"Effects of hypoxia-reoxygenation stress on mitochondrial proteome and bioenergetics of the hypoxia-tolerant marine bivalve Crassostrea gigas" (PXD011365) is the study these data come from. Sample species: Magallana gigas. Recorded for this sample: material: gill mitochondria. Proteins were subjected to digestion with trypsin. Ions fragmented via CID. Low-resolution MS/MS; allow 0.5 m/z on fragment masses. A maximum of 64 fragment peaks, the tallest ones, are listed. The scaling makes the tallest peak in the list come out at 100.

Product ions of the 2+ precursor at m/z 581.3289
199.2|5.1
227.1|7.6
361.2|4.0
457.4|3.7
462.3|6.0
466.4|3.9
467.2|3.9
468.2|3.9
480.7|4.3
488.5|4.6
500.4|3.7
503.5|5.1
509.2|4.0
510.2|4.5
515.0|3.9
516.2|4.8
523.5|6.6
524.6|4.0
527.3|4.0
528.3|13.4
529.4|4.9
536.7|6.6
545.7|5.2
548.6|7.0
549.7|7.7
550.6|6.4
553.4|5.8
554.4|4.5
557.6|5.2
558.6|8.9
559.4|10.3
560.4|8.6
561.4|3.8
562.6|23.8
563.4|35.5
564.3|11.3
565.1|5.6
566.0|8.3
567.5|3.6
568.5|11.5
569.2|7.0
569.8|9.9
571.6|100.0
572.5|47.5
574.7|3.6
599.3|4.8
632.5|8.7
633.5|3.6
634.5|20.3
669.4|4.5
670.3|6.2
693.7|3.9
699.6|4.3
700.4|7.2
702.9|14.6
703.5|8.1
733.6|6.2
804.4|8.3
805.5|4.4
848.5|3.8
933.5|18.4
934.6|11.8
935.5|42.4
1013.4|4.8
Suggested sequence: IISDVATTSVR
Estimated probability: 99%
Alternatives: none
Elemental formula: C49H88N14O18
Precursor mass error: +2.7 ppm
Bonds covered: 6 of 10
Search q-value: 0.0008
Protein: FAD-binding PCMH-type domain-containing protein (A0A8W8N626)
Observed mass: 1160.643 Da
Peak annotations: 361.2: y3, 462.3: y4, 563.4: y5, 634.5: y6, 848.5: y8, 935.5: y9, 528.3: b5, 599.3: b6, 700.4: b7, 199.2: a2, 500.4: a5, 529.4: b5 isotope, 564.3: y5 isotope